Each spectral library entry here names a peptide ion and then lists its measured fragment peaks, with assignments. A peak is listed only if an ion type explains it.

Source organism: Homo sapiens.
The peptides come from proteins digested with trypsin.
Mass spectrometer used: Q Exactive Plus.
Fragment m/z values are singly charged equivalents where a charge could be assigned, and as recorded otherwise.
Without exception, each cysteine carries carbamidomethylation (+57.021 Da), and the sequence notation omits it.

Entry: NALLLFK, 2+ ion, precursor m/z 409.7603
704.466  16 "y_6"
633.431  95 "y_5"
520.349  100 "y_4"
407.264  44 "y_3"
340.260  5 "internal LLL"
299.170  12 "b_3"
294.181  57 "y_2"
276.171  3 "y_2-H2O"
227.175  11 "internal LL"
186.088  30 "b_2"
158.092  71 "a_2"
147.113  23 "y_1"
130.086  17 "y_1-NH3"
129.102  21 "y_1-H2O"
120.081  24 "immonium F"
Conf.: confident, 99%

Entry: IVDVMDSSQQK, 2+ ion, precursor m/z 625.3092
1136.529  6 "y_10"
1037.457  100 "y_9"
1020.420  3 "y_9-NH3"
922.419  16 "y_8"
823.361  50 "y_7"
692.323  28 "y_6"
577.293  16 "y_5"
490.262  4 "y_4"
427.257  6 "b_4"
399.260  4 "a_4"
328.186  43 "b_3"
215.103  3 "internal VD"
213.160  37 "b_2"
187.108  6 "internal VD-CO"
185.165  64 "a_2"
130.086  2 "y_1-NH3"
129.102  5 "y_1-H2O"
Conf.: confident, 99%

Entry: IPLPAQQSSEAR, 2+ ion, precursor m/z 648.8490
1183.609  25 "y_11"
1086.562  9 "y_10"
973.467  100 "y_9"
876.407  4 "y_8"
478.726  3 "y_9-NH3 2+"
324.229  4 "b_3"
246.155  2 "y_2"
211.144  24 "b_2"
183.149  14 "a_2"
175.119  4 "y_1"
Conf.: confident, 99%